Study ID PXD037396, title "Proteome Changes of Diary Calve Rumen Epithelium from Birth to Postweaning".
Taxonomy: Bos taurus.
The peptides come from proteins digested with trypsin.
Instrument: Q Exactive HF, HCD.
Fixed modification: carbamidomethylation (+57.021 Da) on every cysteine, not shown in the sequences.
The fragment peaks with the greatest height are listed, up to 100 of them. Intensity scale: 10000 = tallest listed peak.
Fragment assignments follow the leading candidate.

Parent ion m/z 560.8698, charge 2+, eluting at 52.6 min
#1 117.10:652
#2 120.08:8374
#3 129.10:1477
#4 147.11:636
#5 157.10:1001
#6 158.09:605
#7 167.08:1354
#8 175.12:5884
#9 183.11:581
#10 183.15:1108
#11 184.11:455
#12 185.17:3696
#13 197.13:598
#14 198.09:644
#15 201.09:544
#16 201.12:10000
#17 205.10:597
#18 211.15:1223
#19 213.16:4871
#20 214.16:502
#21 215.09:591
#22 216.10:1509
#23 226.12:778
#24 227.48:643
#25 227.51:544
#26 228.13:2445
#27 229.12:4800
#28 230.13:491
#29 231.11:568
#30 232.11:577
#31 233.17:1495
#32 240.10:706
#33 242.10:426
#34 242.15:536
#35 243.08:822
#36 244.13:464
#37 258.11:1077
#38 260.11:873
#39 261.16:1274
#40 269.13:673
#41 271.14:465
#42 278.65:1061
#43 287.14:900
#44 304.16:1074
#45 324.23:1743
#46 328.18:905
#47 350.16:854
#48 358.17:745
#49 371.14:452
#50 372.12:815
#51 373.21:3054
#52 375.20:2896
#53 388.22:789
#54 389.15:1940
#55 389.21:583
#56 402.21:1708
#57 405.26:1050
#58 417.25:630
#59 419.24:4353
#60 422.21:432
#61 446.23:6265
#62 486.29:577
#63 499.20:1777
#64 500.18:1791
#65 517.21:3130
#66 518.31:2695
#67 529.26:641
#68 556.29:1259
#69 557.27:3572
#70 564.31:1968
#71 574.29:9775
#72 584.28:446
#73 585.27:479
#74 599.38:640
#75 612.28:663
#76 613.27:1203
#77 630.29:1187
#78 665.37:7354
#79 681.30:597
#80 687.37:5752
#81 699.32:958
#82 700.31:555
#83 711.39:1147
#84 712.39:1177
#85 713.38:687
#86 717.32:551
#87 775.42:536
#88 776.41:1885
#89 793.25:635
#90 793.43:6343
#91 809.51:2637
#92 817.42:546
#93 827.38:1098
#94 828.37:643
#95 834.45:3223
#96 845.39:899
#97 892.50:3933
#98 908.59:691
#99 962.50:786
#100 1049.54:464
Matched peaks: y1 +K (147.11); y3 +PE (373.21); y4 +L (486.29); y5 +L (599.38); y7 +PL (809.51); y7++ (405.26); y8 +V (908.59); b2 +VL (213.16); y1-H2O (129.10); a2 (185.17)
Plausible peptides:
  VLVPLLLPEK 90%
Monoisotopic mass: 1119.7267 Da
Share of listed intensity explained: 11%
Cleavages seen: 6 of 9
Observed mass: 1119.725 Da
Order taken from the database: V1-L2, P4-L5, P8-E9
Looks chimeric with: QMEQISQFLQAAER/3 at m/z 560.28, with y1 (175.12); b2 (260.11); y2 (304.16); y3 (375.20); b3 (389.15); y4 (446.23); b4 (517.21); y5 (574.29); b5 (630.29); y6 (687.37); b6 (717.32); y7 (834.45); b7 (845.39); y8 (962.50); y9 (1049.54)